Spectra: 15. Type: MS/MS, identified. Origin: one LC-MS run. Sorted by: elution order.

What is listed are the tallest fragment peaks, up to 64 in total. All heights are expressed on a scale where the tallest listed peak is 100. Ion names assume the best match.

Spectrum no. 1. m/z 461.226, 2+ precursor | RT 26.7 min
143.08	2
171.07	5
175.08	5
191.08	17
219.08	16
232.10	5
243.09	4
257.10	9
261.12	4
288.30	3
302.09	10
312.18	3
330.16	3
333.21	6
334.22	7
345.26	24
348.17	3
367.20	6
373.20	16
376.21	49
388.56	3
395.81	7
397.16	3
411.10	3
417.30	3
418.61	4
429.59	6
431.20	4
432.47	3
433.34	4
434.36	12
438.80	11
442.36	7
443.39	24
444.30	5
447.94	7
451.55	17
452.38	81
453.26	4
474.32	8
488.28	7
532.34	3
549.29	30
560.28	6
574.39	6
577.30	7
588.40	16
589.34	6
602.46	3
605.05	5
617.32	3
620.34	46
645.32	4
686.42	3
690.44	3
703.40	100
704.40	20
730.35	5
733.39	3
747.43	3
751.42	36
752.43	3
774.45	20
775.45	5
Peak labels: precursor-H2O++ (452.38), y7++ (376.21), y6 (620.34), y7 (751.42), y5 (549.29), a4 (345.26), b4 (373.20), y4 (434.36), b3 (302.09), b5 (488.28), b6 (589.34), y3 (333.21), y1 (175.08), b2 (171.07), y2 (232.10), b8 (747.43), y7-H2O (733.39), b7 (690.44), y7 isotope (752.43), a2 (143.08)
Leading candidate: GLMADTTGR
Reliability: 99%
Runners-up: none found
Backbone bonds with an ion: 7 of 8
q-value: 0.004

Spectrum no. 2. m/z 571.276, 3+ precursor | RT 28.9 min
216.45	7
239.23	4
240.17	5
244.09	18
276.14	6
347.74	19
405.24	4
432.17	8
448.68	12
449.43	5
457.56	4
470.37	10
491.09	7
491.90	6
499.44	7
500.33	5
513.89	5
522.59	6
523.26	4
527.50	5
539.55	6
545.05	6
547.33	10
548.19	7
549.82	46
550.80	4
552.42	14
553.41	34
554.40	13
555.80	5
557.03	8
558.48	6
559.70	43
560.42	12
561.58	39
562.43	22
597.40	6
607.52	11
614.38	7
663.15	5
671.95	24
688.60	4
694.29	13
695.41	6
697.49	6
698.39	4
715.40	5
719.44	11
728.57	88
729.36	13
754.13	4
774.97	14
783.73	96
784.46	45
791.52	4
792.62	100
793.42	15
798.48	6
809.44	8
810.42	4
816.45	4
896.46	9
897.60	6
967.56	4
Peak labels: y13++ (792.62), b13++ (783.73), y12++ (728.57), y9++ (549.82), y11++ (671.95), y5++ (347.74), y5 (694.29), y7++ (448.68), y10++ (607.52), y4 (547.33), y7 (896.46), y6 (809.44), y3 (432.17), b5 (614.38), b7-H2O (798.48), y5 isotope (695.41), y2 (276.14), b5-NH3 (597.40), y7 isotope (897.60), b6 (715.40), b2-NH3 (240.17), b7 (816.45), y6 isotope (810.42), b2-H2O (239.23)
Leading candidate: KQIEDTTSDFDREK
Reliability: 99%
Runners-up: none found
Backbone bonds with an ion: 13 of 13
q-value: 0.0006
Protein: Chaperonin GroEL (groEL, A0A1M5YVS5)

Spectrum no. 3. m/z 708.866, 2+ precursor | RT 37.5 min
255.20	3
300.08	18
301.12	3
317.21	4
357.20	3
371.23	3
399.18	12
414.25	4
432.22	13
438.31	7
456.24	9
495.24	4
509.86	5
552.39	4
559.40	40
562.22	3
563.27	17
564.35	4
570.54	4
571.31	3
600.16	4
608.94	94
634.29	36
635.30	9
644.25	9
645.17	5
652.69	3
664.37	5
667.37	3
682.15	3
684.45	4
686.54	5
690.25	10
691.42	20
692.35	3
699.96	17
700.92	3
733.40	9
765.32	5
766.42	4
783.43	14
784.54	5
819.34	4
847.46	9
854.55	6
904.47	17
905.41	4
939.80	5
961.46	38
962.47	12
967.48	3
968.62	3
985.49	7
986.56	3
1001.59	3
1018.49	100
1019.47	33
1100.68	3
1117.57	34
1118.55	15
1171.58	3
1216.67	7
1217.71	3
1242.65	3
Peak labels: y11 (1018.49), y13++ (608.94), y12++ (559.40), y10 (961.46), y6 (634.29), y12 (1117.57), y11 isotope (1019.47), b3 or y3-NH3 (300.08), precursor-H2O++ (699.96), y9 (904.47), y5 (563.27), y12 isotope (1118.55), b9 (783.43), y4 (432.22), b4 (399.18), y10 isotope (962.47), y7 (733.40), y8 (847.46), y6 isotope (635.30), b5 (456.24), y13 (1216.67), b5-H2O (438.31), b11 (985.49), b10 (854.55), y11++ (509.86), b9 isotope (784.54), y5 isotope (564.35), b6-H2O (495.24), b7-H2O (552.39), y9 isotope (905.41), y3 (317.21), y4-H2O (414.25), b8 (684.45), b13 (1171.58), a4 (371.23), b12 (1100.68), b14 (1242.65), b8-NH3 (667.37), y13 isotope (1217.71), b11 isotope (986.56), b11-H2O (967.48)
Leading candidate: TVVVGGGNVAMDAAR
Reliability: 99%
Runners-up: none found
Backbone bonds with an ion: 13 of 14
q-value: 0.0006
Protein: Glutamate synthase (NADPH/NADH) small chain (SAMN02745229_00054, A0A1M5PPK3)

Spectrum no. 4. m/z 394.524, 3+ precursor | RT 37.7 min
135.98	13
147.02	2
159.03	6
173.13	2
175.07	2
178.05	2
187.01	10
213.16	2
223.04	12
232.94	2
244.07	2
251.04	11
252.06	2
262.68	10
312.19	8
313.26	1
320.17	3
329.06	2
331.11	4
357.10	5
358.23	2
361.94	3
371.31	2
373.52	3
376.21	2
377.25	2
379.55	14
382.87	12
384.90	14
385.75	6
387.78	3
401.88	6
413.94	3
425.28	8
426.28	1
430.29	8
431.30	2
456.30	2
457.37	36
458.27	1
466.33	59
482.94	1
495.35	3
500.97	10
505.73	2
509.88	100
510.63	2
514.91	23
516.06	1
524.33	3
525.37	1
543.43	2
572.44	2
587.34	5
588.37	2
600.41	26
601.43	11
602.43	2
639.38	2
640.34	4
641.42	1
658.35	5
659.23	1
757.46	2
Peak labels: y8++ (509.88), y7++ (466.33), y7-H2O++ (457.37), b6++ (379.55), immonium Y (135.98), a2 (223.04), b2 (251.04), y8-H2O++ (500.97), y4++ (262.68), y2 (312.19), y3 (425.28), y6++ (401.88), b5 (658.35), y5++ (320.17), y4 (524.33), b6 (757.46), y5 (639.38), y4 isotope (525.37), y3 isotope (426.28), b5 isotope (659.23)
Leading candidate: YSEYDVLHR
Reliability: 99%
Runners-up: none found
Backbone bonds with an ion: 7 of 8
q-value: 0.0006
Protein: Threonine--tRNA ligase (thrS, A0A1M6AUL9)

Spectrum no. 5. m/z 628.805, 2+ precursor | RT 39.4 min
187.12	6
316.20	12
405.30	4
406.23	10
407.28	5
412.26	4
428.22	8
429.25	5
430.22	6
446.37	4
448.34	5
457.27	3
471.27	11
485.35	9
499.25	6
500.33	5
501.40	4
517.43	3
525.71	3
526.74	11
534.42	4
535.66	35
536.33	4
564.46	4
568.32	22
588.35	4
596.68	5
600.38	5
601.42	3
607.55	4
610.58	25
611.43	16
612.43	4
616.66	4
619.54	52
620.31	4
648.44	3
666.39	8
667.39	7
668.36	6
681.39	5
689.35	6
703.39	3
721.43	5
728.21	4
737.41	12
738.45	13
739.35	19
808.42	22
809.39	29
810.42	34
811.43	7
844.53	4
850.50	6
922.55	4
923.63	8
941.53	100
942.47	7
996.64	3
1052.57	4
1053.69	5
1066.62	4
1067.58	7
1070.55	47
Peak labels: y7 (941.53), precursor-H2O++ (619.54), y8 (1070.55), y8++ (535.66), y4 (568.32), b3 (316.20), y8-H2O++ (526.74), y7++ (471.27), y7-H2O (923.63), y7 isotope (942.47), b6 (689.35), b2 (187.12), y5 (681.39), y3 (405.30), y8-H2O (1052.57), y6 (844.53)
Leading candidate: SVEPYIYEEK
Reliability: 99%
Runners-up: none found
Backbone bonds with an ion: 6 of 9
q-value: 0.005
Protein: Peptidase M16C associated domain-containing protein (SAMN02745229_02313, A0A1M5ZJ45)

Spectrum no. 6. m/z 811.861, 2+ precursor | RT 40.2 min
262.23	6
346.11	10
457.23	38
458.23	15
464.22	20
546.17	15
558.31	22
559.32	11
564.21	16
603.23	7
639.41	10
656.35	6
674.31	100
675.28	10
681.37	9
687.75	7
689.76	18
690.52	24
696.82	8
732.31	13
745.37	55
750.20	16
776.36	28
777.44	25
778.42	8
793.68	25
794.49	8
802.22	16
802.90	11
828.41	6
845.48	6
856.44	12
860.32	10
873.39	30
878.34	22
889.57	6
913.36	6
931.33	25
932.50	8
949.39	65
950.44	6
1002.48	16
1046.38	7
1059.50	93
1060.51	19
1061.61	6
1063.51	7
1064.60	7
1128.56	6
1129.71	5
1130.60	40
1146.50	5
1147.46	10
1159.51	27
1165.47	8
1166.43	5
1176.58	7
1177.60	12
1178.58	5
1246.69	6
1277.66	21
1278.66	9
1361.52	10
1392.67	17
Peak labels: y6 (674.31), y10 (1059.50), b9 (949.39), y7 (745.37), y11 (1130.60), y8 (873.39), b11 (1159.51), b9-H2O (931.33), b8 (878.34), y12 (1277.66), y4 (464.22), y10 isotope (1060.51), y13 (1392.67), b5 (564.21), b7 (750.20), y9 (1002.48), b5-H2O (546.17), b7-H2O (732.31), y8-NH3 (856.44), precursor-H2O++ (802.90), b8-H2O (860.32), b3 (346.11), y12++ (639.41), y6 isotope (675.28), b13 (1361.52), y12 isotope (1278.66), b9-H2O isotope (932.50), y13++ (696.82), b10 (1046.38), b6-H2O (603.23), y6-H2O (656.35), b12 (1246.69), y2 (262.23), b9 isotope (950.44)
Leading candidate: TEDFAGEQAPISDDK
Reliability: 99%
Runners-up: none found
Backbone bonds with an ion: 12 of 14
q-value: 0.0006
Protein: Xylulose kinase (xylB, A0A1M5ZXK1)

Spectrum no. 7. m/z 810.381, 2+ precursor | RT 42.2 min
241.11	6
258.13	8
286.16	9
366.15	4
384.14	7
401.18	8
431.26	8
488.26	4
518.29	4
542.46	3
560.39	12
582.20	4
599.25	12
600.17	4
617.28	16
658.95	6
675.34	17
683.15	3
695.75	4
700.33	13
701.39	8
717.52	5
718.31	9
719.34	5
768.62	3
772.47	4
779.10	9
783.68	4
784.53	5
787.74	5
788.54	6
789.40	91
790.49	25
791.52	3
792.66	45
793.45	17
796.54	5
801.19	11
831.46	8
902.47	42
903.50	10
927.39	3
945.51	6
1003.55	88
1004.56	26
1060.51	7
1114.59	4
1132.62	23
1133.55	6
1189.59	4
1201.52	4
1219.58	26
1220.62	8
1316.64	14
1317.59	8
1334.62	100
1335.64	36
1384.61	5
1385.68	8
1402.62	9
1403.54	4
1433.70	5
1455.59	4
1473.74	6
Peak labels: y12 (1334.62), y7 (789.40), y9 (1003.55), y8 (902.47), y12 isotope (1335.64), y11 (1219.58), y9 isotope (1004.56), y7 isotope (790.49), y10 (1132.62), y6 (675.34), b5 (617.28), y12-H2O (1316.64), b6-H2O (700.33), y5 (560.39), b5-H2O (599.25), precursor-H2O++ (801.19), y8 isotope (903.50), b12 (1402.62), b6 (718.31), b2 (286.16), b7 (831.46), b12-NH3 (1385.68), b3 (401.18), y4 (431.26), y11 isotope (1220.62), a2 (258.13), b3-NH3 (384.14), b9 (1060.51), b8 (945.51), y10 isotope (1133.55), b13 (1473.74), y13++ (717.52), y13 (1433.70), b12-H2O (1384.61), b6 isotope (719.34), b5-H2O isotope (600.17), b4 (488.26), b12 isotope (1403.54), y11-H2O (1201.52), y10-H2O (1114.59), b13-H2O (1455.59), b10 (1189.59), b8-H2O (927.39)
Leading candidate: WVDSETINDENVAK
Reliability: 99%
Runners-up: none found
Backbone bonds with an ion: 12 of 13
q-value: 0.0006
Protein: CTP synthase (pyrG, A0A1M5YP18)

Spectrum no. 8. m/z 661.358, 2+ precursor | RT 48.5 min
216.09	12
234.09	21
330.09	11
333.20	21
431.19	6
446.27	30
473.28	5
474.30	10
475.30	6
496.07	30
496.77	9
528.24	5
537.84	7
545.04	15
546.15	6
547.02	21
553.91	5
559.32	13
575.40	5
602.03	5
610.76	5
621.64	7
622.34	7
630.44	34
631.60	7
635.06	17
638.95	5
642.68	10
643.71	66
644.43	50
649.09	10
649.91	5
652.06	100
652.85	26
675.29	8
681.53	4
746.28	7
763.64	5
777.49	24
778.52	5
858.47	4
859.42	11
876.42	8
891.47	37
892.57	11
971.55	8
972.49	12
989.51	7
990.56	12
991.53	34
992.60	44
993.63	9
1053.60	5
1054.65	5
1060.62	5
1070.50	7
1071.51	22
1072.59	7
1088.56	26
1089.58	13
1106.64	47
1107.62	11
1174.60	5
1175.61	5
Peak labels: precursor-H2O++ (652.06), y10 (1106.64), y9 (992.60), y8 (891.47), y6 (630.44), y4 (446.27), b10 (1088.56), y7 (777.49), b10-NH3 (1071.51), y3 (333.20), y2 (234.09), y10-H2O++ or b5 (545.04), y5 (559.32), b2 (216.09), b9-NH3 (972.49), b3 (330.09), y8 isotope (892.57), b8-NH3 (859.42), y10 isotope (1107.62), y9++ (496.77), y9 isotope (993.63), b6-NH3 (675.29), b9-H2O (971.55), b8 (876.42), b7-NH3 (746.28), b10-H2O (1070.50), b10-NH3 isotope (1072.59), y6 isotope (631.60), b9 (989.51), b4 (431.19), y11++ (610.76), y10++ (553.91), b5-NH3 (528.24), y7 isotope (778.52), b11 (1175.61), a10 (1060.62), b8-H2O (858.47)
Leading candidate: TNNTNFALLVSK
Reliability: 90%
Runners-up: TNNTNFAILVSK, probability 5%
The sequence fits with Ile and with Leu.
Backbone bonds with an ion: 11 of 11
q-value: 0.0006

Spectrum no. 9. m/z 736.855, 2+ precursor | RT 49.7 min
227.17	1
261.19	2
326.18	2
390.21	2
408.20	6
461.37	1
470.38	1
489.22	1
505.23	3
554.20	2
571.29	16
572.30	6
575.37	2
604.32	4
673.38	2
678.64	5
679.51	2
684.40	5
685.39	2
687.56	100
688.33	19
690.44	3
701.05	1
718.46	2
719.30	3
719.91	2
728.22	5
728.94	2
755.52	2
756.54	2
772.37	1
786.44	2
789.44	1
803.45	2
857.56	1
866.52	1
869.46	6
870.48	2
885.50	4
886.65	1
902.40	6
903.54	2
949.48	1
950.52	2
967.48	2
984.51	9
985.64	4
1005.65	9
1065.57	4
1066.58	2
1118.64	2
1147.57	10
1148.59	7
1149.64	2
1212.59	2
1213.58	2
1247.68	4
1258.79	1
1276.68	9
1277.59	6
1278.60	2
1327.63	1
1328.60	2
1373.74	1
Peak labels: y11++ (687.56), y4 (571.29), y9 (1147.57), y10 (1276.68), y8 (984.51), y9 isotope (1148.59), y7 (869.46), y3 (408.20), y10 isotope (1277.59), b8 (902.40), y4 isotope (572.30), y5 (684.40), b8-NH3 (885.50), b9 (1065.57), y8 isotope (985.64), b5 (604.32), y3-H2O (390.21), b8 isotope (903.54), b10 (1212.59), b9 isotope (1066.58), y2 (261.19), y5 isotope (685.39), y7 isotope (870.48), b10 isotope (1213.58), b8-NH3 isotope (886.65)
Leading candidate: VPEYDNAIYFNK
Reliability: 99%
Runners-up: none found
Backbone bonds with an ion: 9 of 11
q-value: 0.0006
Protein: Glutamate--tRNA ligase (gltX, A0A1M5WLZ5)

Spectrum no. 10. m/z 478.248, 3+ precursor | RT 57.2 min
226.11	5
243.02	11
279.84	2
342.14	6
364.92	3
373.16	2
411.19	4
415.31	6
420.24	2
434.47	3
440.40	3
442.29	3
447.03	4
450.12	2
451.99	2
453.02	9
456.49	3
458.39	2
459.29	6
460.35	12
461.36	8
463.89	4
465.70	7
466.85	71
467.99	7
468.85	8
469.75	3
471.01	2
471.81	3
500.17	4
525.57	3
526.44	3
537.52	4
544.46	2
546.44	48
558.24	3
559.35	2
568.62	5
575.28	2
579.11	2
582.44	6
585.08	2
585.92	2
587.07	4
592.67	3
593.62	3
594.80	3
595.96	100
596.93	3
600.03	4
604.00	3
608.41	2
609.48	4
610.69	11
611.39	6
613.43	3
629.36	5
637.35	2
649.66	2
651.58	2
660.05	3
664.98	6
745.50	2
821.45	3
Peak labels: y10++ (595.96), y9++ (546.44), b2 (243.02), b3 (342.14), y5 (629.36), y3 (411.19), y4 (558.24)
Leading candidate: NQVFDTVAFHVR
Reliability: 99%
Runners-up: none found
Backbone bonds with an ion: 5 of 11
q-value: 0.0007
Protein: Oligopeptide transport system ATP-binding protein (SAMN02745229_00300, A0A1M5QFY1)

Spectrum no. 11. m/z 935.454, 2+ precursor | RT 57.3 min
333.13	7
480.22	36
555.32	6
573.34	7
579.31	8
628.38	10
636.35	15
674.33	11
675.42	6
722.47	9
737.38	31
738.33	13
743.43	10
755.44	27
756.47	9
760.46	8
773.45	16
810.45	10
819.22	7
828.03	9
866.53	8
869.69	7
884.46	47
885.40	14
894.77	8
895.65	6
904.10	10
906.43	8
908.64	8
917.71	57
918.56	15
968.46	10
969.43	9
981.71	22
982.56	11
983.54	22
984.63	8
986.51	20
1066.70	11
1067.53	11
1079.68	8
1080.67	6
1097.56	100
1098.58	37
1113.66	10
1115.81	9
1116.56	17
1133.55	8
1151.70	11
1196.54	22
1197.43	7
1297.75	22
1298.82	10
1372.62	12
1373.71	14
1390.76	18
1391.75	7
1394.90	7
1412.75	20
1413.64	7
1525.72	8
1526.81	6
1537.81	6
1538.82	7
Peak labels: y10 (1097.56), y8 (884.46), y10 isotope (1098.58), y4 (480.22), y7 (737.38), b7-H2O (755.44), y12 (1297.75), y9 (983.54), y11 (1196.54), b9 (986.51), y13 (1412.75), b13 (1390.76), b10-NH3 (1116.56), b7 (773.45), y6 (636.35), b13-NH3 (1373.71), y8 isotope (885.40), y7 isotope (738.33), b13-H2O (1372.62), b6 (674.33), b9-H2O (968.46), y12 isotope (1298.82), b7-H2O isotope (756.47), y15++ (828.03), b10 (1133.55), y5 (579.31), y9 isotope (984.63), y8-H2O (866.53), y14 (1525.72), y10-H2O (1079.68), y13 isotope (1413.64), b5 (573.34), b14 isotope (1538.82), y11 isotope (1197.43), y3 (333.13), y16-H2O++ (869.69), b13 isotope (1391.75), b5-H2O (555.32), b14 (1537.81), y14 isotope (1526.81), y10-H2O isotope (1080.67)
Leading candidate: NTELDTVNVM(ox)TGVFTGR
Reliability: 99%
Runners-up: none found
Backbone bonds with an ion: 13 of 16
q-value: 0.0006
Protein: Phosphoenolpyruvate carboxykinase (ATP) (pckA, A0A1M6AEM9)

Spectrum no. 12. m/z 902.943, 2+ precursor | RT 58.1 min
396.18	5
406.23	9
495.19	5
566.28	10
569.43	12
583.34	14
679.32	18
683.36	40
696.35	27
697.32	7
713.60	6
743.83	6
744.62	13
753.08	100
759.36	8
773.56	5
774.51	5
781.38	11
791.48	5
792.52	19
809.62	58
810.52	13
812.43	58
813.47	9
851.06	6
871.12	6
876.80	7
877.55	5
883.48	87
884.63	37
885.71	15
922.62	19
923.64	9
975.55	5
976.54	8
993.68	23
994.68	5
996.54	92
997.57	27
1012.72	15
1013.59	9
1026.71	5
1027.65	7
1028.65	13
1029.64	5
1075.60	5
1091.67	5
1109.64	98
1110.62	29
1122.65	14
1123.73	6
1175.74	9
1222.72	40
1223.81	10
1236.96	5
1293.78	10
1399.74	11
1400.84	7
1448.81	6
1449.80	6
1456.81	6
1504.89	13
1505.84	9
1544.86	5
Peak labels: y14++ (753.08), y10 (1109.64), y9 (996.54), y8 (883.48), b8 (809.62), y7 (812.43), y6 (683.36), y11 (1222.72), y8 isotope (884.63), y10 isotope (1110.62), y9 isotope (997.57), b7 (696.35), b10 (993.68), b8-NH3 (792.52), b9 (922.62), b7-NH3 (679.32), b11 (1122.65), b6 (583.34), y14 (1504.89), b8 isotope (810.52), y5 (569.43), b13 (1399.74), y12 (1293.78), b6-NH3 (566.28), y11 isotope (1223.81), y4 (406.23), y7 isotope (813.47), b9 isotope (923.64), y14 isotope (1505.84), b10-NH3 (976.54), b7 isotope (697.32), b13 isotope (1400.84), b11 isotope (1123.73), b14 (1456.81), b10 isotope (994.68), b8-H2O (791.48), b5-NH3 (495.19), b10-H2O (975.55), y10-H2O (1091.67)
Leading candidate: DANPNAIILAENYGSSR
Reliability: 99%
Runners-up: none found
Backbone bonds with an ion: 11 of 16
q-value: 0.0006
Protein: Alpha-glucosidase (SAMN02745229_02844, A0A1M5ZZ77)

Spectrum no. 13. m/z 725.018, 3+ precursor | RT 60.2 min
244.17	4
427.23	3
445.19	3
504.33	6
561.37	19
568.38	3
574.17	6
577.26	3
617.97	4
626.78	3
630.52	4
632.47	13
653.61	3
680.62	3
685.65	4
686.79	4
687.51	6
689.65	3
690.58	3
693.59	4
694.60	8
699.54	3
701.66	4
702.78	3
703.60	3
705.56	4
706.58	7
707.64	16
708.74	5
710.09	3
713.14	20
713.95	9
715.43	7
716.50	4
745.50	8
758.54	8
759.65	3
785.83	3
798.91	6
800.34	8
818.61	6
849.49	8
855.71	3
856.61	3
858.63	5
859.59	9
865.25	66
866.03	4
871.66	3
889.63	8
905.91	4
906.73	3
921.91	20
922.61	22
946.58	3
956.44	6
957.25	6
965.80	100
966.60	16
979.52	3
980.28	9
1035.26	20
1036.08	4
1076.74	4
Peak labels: y18++ (965.80), y16++ (865.25), y17++ (921.91), b9-NH3 (1035.26), y11++ or b10-H2O++ (561.37), y8 (758.54), y13++ (694.60), b2 (244.17), b9-NH3 isotope (1036.08), b4-H2O (427.23), y8 isotope (759.65), b11++ (626.78), b4 (445.19)
Leading candidate: NESNPEDEHSLYGAIVTGIK
Reliability: 90%
Runners-up: none found
Backbone bonds with an ion: 6 of 19
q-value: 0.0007
Protein: GDSL-like Lipase/Acylhydrolase (SAMN02745229_01651, A0A1M5YQJ5)

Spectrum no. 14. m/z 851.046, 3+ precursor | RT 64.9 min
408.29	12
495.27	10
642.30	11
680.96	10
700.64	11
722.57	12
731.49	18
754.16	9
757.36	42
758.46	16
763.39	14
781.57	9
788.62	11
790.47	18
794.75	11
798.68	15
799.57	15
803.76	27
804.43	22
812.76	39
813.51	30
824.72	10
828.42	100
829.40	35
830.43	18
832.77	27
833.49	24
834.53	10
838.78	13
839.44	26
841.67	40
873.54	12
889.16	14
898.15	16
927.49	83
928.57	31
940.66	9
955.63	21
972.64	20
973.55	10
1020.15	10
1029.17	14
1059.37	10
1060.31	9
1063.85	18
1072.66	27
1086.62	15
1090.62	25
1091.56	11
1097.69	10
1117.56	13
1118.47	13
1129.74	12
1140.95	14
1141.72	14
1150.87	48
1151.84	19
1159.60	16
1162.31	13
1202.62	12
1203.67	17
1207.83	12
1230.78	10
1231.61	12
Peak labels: y7 (828.42), y8 (927.49), y6 (757.36), b15++ (812.76), y7 isotope (829.40), y8 isotope (928.57), b20++ (1072.66), y9 (1090.62), b18++ (955.63), b14++ (731.49), y14++ (790.47), y6 isotope (758.46), b17++ (898.15), b19++ (1029.17), b21++ (1129.74), y3 (408.29), y9 isotope (1091.56), y5 (642.30), b19-H2O++ (1020.15), b13++ (680.96), y4 (495.27)
Leading candidate: VSHFGTDEVSGEDTYVADFSNFK
Reliability: 99%
Runners-up: none found
Backbone bonds with an ion: 10 of 22
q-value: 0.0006
Protein: Endoglucanase (SAMN02745229_00776, A0A1M5UXA3)

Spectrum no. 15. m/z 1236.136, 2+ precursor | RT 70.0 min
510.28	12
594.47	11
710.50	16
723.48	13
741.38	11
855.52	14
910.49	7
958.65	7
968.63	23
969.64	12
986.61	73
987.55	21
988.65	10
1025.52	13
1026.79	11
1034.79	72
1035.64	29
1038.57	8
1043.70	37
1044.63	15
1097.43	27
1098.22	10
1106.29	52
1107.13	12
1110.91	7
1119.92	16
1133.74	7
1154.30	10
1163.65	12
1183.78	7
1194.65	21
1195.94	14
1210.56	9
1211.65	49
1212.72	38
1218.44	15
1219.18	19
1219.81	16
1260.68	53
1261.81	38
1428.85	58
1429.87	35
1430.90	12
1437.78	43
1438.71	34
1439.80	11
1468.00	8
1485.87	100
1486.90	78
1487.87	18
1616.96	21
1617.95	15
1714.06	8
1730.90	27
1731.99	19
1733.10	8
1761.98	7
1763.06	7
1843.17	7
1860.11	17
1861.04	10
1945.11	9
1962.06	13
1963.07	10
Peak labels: y14 (1485.87), y14 isotope (1486.90), b8 (986.61), y9 (1034.79), y13 (1428.85), y11 (1260.68), y20++ (1106.29), b11 (1211.65), b13 (1437.78), b11 isotope (1212.72), y11 isotope (1261.81), b9 (1043.70), y13 isotope (1429.87), b13 isotope (1438.71), y9 isotope (1035.64), y16 (1730.90), b8-H2O (968.63), b11-NH3 (1194.65), b8 isotope (987.55), y15 (1616.96), y16 isotope (1731.99), y17 (1860.11), y6 (710.50), b9 isotope (1044.63), y15 isotope (1617.95), b7 (855.52), b18 (1962.06), b9-H2O (1025.52), b6-H2O (723.48), y4 (510.28), y10 (1163.65), b5-H2O (594.47), b6 (741.38), y17 isotope (1861.04), b18 isotope (1963.07), b18-NH3 (1945.11), y16-NH3 (1714.06), a8 (958.65), b16 isotope (1763.06), a11 (1183.78), b16 (1761.98), y17-NH3 (1843.17)
Leading candidate: FLHTLENMGPAPEPNLTVLYSK
Reliability: 99%
Runners-up: none found
Backbone bonds with an ion: 11 of 21
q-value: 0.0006
Protein: Formate acetyltransferase (SAMN02745229_02783, A0A1M5ZWD1)

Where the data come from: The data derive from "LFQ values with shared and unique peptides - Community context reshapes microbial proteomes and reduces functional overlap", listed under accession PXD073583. Conditions of this sample: medium: YCFA medium. The protease here was trypsin. The data were collected using CID fragmentation. Expect fragment mass errors of up to 0.5 m/z.